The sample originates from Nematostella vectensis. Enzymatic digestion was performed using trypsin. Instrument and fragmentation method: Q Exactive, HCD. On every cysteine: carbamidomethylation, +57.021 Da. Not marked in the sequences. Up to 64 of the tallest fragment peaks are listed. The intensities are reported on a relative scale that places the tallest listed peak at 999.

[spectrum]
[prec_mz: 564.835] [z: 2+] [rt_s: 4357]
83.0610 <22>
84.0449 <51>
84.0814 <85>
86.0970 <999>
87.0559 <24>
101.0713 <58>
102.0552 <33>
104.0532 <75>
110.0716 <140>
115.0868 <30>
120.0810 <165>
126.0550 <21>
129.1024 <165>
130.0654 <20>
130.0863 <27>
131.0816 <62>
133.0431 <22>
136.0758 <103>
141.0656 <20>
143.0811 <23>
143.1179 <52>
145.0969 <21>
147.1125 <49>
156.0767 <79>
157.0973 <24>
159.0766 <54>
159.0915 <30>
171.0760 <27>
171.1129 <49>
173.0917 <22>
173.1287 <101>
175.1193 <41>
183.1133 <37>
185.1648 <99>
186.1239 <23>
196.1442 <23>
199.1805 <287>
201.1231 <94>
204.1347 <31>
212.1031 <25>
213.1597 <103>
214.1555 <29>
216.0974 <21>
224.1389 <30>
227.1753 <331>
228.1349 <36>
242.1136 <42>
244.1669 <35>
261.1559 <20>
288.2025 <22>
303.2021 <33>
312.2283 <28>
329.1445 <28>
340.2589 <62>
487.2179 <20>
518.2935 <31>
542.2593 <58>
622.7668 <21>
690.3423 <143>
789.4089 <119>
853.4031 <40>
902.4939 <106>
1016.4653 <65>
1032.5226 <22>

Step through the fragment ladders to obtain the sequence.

For the precursor at m/z 564.835 in charge state 2+, the neutral mass is 1127.655 Da.

The y series goes from the C-terminus, and its starting value is water plus a proton (19.018):
y1 147.1125: +128.0947 = K
y2 204.1347: +57.0222 = G
y3 303.2021: +99.0674 = V
y5 518.2935: +215.0914 = a gap that fits N + T, or Q + S (order open)
y7 690.3423: +172.0488 = a gap that fits D + G (order open)
y8 789.4089: +99.0666 = V
y9 902.4939: +113.0850 = L/I
Step from the last y ion to MH+: 226.17 = possibly L/I + L/I

b series (read from the N-terminus; start 1.007, a proton):
b2 227.1753: +226.1680 = possibly L/I + L/I
b3 340.2589: +113.0836 = L/I

Partial sequence: {226.1680}LV{172.0488}{215.0914}VGK. I and L are not distinguished.

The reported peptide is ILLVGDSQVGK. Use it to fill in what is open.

The gap of 226.1680 is IL, calculated 226.168.
The gap of 172.0488 is GD, calculated 172.048.
The gap of 215.0914 is SQ, calculated 215.091.
Peptide mass: 1127.655 Da (calculated).

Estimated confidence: high
What each peak is: imm(L/I) 86.0970, b2 227.1753, a2 199.1805, y1-H2O 129.1024, y7 690.3423, y8 789.4089, y9 902.4939, int. LV 213.1597, int. LV-CO 185.1648, imm(K-NH3) 84.0814, b3 340.2589, imm(Q) 101.0713, imm(Q-NH3) 84.0449, y1 147.1125, int. QV 228.1349, y3 303.2021, y2 204.1347, y5 518.2935, y1-NH3 130.0863, int. VG 157.0973, y2-H2O 186.1239, int. SQ 216.0974